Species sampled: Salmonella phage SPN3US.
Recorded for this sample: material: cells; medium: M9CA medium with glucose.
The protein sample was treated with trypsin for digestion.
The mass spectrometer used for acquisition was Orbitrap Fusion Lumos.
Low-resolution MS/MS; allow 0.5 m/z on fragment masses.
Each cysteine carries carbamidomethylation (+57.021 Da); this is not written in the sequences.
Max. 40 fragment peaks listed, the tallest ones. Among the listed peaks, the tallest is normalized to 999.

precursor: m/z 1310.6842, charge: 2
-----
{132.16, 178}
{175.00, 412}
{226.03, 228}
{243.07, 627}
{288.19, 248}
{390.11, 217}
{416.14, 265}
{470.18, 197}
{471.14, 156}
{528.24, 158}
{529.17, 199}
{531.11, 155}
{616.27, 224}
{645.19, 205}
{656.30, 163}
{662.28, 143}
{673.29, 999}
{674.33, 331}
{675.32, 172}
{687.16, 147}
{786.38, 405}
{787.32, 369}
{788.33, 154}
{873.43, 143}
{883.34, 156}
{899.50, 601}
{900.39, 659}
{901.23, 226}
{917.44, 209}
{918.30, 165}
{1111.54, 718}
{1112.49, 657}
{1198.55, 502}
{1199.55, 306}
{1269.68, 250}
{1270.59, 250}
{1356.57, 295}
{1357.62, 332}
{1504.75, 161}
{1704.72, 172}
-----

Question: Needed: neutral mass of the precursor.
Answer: That works out to 2619.354 Da: (m/z − 1.00728) × 2.

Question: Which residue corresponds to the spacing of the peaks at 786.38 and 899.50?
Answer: The residue matching the gap of 113.12 is leucine or isoleucine (L/I), residue mass 113.08.

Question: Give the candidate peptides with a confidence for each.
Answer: NQFGGWNLSLFSASPDLLGSLQLR [high, 99%]

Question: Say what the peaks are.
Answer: y(1) = 175.00, b(2)-NH3 = 226.03, b(2) = 243.07, y(2) = 288.19, b(3) = 390.11, y(3) = 416.14, y(4) = 529.17, y(5) = 616.27, y(6)-NH3 = 656.30, a(6) = 662.28, y(6) = 673.29, y(6)+i = 674.33, y(7) = 786.38, y(8) = 899.50, b(8)-NH3 = 900.39, b(8)-NH3+i = 901.23, b(8) = 917.44, y(10) = 1111.54, y(11) = 1198.55, y(11)+i = 1199.55, y(12) = 1269.68, y(12)+i = 1270.59, y(13) = 1356.57, b(16)-NH3 = 1704.72

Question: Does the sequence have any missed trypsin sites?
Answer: None present.

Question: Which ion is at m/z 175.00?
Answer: m/z 175.00 corresponds to y(1), i.e. the last residue (R), charge 1+.